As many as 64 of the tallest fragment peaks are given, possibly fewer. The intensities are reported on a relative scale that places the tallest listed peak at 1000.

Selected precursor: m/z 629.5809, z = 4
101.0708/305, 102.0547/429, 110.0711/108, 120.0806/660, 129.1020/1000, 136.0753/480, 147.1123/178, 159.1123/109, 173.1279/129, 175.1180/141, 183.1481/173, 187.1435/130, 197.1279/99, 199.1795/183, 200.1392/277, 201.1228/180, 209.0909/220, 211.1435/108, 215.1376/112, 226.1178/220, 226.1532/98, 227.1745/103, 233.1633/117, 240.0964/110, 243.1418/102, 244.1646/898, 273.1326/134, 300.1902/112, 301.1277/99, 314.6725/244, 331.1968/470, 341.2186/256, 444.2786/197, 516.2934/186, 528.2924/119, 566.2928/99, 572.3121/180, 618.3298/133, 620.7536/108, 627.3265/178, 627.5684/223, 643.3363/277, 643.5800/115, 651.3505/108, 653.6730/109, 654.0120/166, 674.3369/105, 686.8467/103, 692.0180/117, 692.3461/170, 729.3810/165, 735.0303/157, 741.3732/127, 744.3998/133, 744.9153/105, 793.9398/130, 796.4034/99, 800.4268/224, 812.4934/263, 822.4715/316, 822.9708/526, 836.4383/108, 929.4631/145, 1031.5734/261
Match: IITEAVGGQVVEQYVEATPVEAGR
Est. probability: 90%
Next best: n/a
Chemical formula: C110H179N29O38
Precursor error: -0.8 ppm
Share of listed intensity explained: 18%
Cleavages seen: 6 of 23
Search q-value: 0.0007
Observed mass: 2514.294 Da
Order not shown by the fragments: T3-V15, P19-G23
Fragment ions: immonium Y at 136.0753 | immonium E at 102.0547 | immonium Q at 101.0708 | y6^2+ at 314.6725 | y8 at 800.4268 | a2 at 199.1795 | y7 at 729.3810 | y9 at 929.4631 | y1 at 175.1180 | b2 at 227.1745

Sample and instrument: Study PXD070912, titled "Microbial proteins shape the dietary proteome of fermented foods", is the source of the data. Sample details: material: tempeh; extract: SDS lysate, S-Trap tryptic peptides. Digestion was done with trypsin. Fragmentation was carried out by HCD, with Orbitrap Exploris 480 as the instrument.